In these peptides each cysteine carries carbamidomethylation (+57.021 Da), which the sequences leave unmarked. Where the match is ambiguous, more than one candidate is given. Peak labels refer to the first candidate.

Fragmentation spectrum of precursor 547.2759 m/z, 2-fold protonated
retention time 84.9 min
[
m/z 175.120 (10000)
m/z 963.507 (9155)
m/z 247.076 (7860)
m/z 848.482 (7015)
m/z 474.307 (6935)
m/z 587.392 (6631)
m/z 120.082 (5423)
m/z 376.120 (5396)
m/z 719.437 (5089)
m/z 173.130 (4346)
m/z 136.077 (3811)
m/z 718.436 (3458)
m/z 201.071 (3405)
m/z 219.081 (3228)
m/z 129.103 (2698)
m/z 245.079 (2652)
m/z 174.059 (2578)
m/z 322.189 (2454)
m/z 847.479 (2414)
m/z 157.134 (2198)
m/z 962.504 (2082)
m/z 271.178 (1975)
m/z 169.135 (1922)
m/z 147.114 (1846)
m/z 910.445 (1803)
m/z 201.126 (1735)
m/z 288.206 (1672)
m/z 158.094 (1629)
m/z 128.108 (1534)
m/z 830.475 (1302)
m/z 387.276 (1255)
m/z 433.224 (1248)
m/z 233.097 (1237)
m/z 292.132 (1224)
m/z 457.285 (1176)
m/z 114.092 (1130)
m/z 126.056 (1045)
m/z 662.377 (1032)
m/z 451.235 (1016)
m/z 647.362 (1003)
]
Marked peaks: {"y1": 175.120, "y2": 288.206, "y3": 387.276, "y4": 474.307, "y5": 587.392, "y6": 718.436, "y7": 847.479, "y8": 962.504, "b2": 247.076, "b3": 376.120, "y1-17": 158.094, "y2-17": 271.178, "y4-17": 457.285, "a2": 219.081, "int. LS-28": 173.130, "int. LS": 201.126, "int. DE": 245.079}
Match: MDEMLSVIR
Chance of being right: 0.99
Not ruled out: none close
Elemental formula: C45H80N12O15S2
Matched intensity: 51%
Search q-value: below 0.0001
Measured neutral mass: 1092.537 Da

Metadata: The sample is from Bombyx mori. Sample conditions: material: whole animal; time: egg, freshly laid (white); stage: egg. The protease here was trypsin. Spectra from Orbitrap Exploris 480, fragmentation method HCD.